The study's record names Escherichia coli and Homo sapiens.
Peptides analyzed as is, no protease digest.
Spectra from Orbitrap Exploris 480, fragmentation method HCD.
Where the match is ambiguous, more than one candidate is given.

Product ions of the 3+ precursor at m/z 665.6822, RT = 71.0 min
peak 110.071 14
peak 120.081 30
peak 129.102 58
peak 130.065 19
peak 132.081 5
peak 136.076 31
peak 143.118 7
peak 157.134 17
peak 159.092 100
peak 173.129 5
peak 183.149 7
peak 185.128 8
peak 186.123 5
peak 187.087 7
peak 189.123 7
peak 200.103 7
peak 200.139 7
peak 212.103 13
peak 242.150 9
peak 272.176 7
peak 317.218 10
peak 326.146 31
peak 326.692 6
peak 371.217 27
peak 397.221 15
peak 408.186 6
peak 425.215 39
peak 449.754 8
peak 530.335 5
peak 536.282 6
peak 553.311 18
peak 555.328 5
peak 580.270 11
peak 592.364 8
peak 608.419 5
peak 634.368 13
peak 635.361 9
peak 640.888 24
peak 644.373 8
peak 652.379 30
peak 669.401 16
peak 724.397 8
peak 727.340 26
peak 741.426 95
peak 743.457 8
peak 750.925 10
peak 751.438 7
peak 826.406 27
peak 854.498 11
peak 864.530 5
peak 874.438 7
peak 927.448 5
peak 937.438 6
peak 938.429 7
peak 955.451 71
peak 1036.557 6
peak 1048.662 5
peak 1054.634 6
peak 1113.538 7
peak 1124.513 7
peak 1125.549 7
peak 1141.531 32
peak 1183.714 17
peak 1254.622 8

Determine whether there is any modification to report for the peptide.
No, none to report.

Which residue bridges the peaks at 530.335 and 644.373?
The residue mass of asparagine (N) is 114.043, which matches the gap of 114.038.

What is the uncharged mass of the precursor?
1994.025 Da [(m/z − 1.00728) × 3].

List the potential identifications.
KNSSYFVEWIPNNVKVA [confident]

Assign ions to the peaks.
120.081 = F immonium | 136.076 = Y immonium | 159.092 = W immonium | 189.123 = y2 | 200.103 = b4-H2O²⁺ | 212.103 = PN internal | 317.218 = y3 | 326.146 = PNN internal | 371.217 = y7²⁺ | 397.221 = WIP internal | 425.215 = PNNV internal | 530.335 = y5 | 553.311 = PNNVK internal | 580.270 = b5 | 644.373 = y6 | 652.379 = PNNVKV internal | 724.397 = y7-NH3 | 727.340 = b6 | 741.426 = y7 | 826.406 = b7 | 937.438 = b8-H2O | 938.429 = b8-NH3 | 955.451 = b8 | 1113.538 = a9 | 1124.513 = b9-NH3 | 1141.531 = b9 | 1254.622 = b10

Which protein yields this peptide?
Tubulin beta-3 chain (TUBB3, Q13509, Homo sapiens), residues 336 to 352; it is shared, with other genes numbering 1.

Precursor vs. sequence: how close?
The calculated m/z is 665.6827, so the error is -0.7 ppm.